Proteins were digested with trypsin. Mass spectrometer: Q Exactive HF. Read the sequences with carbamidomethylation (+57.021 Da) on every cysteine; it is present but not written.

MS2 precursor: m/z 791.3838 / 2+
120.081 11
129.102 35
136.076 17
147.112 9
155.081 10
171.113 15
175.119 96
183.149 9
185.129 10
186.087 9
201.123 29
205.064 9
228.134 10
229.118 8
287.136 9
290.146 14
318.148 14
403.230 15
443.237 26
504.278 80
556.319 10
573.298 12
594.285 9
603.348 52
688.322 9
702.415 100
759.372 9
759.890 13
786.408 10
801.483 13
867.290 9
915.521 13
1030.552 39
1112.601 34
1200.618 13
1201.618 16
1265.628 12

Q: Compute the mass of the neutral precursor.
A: The expression (m/z − 1.00728) × 2 evaluates to 1580.753 Da.

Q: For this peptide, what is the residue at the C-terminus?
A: Arginine, symbol R.

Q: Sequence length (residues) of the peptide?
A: 14 amino acid residues.

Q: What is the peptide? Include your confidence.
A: LGM[Oxidation]SM[Oxidation]DNVVVTLDR
Conf.: 99%
Next best: none

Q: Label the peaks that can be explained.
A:
| m/z | ion |
|---|---|
| 702.415 | y6 |
| 175.119 | y1 |
| 504.278 | y4 |
| 603.348 | y5 |
| 1030.552 | y9 |
| 201.123 | internal VT |
| 1201.618 | y11-CH4SO 13C |
| 403.230 | y3 |
| 171.113 | b2 |
| 290.146 | y2 |
| 318.148 | b3 |
| 1200.618 | y11-CH4SO |
| 801.483 | y7 |
| 915.521 | y8 |
| 205.064 | internal GM[Oxidation] |
| 229.118 | internal LD |

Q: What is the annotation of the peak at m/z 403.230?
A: Identity of m/z 403.230: y3 - the last 3 residues (LDR), charge 1+.

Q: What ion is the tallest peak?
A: Assignment for m/z 702.415: y6, i.e. the last 6 residues (VVTLDR), charge 1+.

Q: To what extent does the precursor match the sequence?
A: Computed m/z 791.3842, giving -0.5 ppm error.

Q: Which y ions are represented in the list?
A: y1, y2, y3, y4, y5, y6, y7, y8 and y9.